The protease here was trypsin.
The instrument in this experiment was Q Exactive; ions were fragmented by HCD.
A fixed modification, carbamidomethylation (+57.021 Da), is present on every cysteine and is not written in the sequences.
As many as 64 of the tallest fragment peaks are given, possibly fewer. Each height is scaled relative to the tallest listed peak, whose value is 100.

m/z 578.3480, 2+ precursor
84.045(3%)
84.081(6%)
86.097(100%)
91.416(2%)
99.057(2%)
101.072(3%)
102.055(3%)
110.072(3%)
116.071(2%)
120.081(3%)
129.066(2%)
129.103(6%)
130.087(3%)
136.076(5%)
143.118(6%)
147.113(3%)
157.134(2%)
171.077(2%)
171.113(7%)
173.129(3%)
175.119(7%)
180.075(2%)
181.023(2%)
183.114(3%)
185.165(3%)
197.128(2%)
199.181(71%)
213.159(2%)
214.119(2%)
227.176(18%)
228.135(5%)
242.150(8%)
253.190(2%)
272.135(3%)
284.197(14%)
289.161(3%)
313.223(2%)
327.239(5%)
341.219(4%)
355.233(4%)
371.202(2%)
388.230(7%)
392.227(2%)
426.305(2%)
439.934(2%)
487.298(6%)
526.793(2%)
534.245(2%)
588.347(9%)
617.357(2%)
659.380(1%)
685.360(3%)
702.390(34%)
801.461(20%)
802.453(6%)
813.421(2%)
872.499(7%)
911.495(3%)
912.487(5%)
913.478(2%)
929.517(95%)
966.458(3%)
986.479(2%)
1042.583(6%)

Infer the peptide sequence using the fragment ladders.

The precursor, m/z 578.3480 with charge state 2+, has neutral mass 1154.681 Da.

Series: y; read from: C-terminus; start: water plus a proton (19.018):
y1 175.119: +156.101 = R
y2 289.161: +114.042 = N
y3 388.230: +99.069 = V
y4 487.298: +99.068 = V
y5 588.347: +101.049 = T
y6 702.390: +114.043 = N
y7 801.461: +99.071 = V
y8 872.499: +71.038 = A
y9 929.517: +57.018 = G
Gap from the last y ion to MH+: 226.17 = a gap consistent with L/I + L/I

b series, N-terminal end first, starting from the mass of a proton (1.007):
b2 227.176: +226.169 = a gap consistent with L/I + L/I
b3 284.197: +57.021 = G
b4 355.233: +71.036 = A

What the steps support is {226.169}GAVNTVVNR; they leave the rest open.

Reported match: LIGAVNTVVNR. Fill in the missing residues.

226.169: LI, 226.168 by calculation
The peptide's calculated mass is 1154.677 Da.

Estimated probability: 99%
Ion assignments: imm L/I at 86.097, internal GA-28 at 101.072, internal GA at 129.066, internal IG-28 at 143.118, internal IG at 171.113, y1 at 175.119, a2 at 199.181, internal VN at 214.119, b2 at 227.176, internal GAV at 228.135, internal IGA at 242.150, y2-17 at 272.135, b3 at 284.197, y2 at 289.161, a4 at 327.239, internal IGAV at 341.219, b4 at 355.233, y3-17 at 371.202, y3 at 388.230, y7-18^2 at 392.227, y4 at 487.298, y5 at 588.347, y6-17 at 685.360, y6 at 702.390, y7 at 801.461, y8 at 872.499, y9-17 at 912.487, y9 at 929.517